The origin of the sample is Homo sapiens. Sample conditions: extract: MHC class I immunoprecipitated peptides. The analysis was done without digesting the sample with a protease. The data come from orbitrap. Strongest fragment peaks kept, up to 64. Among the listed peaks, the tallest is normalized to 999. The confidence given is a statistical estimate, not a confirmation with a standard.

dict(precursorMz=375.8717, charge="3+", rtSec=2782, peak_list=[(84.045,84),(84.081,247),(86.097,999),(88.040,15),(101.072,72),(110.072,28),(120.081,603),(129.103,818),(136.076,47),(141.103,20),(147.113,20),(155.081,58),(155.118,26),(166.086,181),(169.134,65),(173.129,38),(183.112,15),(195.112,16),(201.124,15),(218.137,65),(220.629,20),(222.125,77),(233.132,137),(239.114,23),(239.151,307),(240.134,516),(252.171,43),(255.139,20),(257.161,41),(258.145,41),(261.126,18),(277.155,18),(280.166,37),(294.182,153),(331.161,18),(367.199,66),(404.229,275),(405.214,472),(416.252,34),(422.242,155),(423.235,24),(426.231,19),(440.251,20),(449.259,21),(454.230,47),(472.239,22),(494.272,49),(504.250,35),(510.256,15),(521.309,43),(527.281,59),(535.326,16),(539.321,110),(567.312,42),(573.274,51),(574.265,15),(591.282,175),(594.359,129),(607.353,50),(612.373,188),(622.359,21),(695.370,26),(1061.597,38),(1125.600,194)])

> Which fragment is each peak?
* 166.086 = y1
* 294.182 = y2
* 422.242 = y3
* 535.326 = y4
* 622.359 = y5
* 261.126 = b2
* 195.112 = b3^2
* 504.250 = b4
* 591.282 = b5
* 277.155 = y2-17
* 404.229 = y3-18
* 405.214 = y3-17
* 440.251 = b4-64
* 527.281 = b5-64
* 573.274 = b5-18
* 233.132 = a2
* 1125.600 = parent
* 173.129 = int SI-28
* 183.112 = int SI-18
* 201.124 = int SI
* 257.161 = int QK
* 331.161 = int KDS
* 84.045 = immonium Q-17
* 84.081 = immonium K-17
* 86.097 = immonium L/I
* 88.040 = immonium D
* 101.072 = immonium Q
* 120.081 = immonium F

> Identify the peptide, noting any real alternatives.
M(ox)IKDSIQKF (very high, 99%)

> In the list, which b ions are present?
b2, b3, b4 and b5.

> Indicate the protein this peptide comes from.
A-kinase anchor protein 11 (AKAP11, Q9UKA4), residues 545 to 553.

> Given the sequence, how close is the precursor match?
By calculation the m/z is 375.8706, which means an error of +2.9 ppm.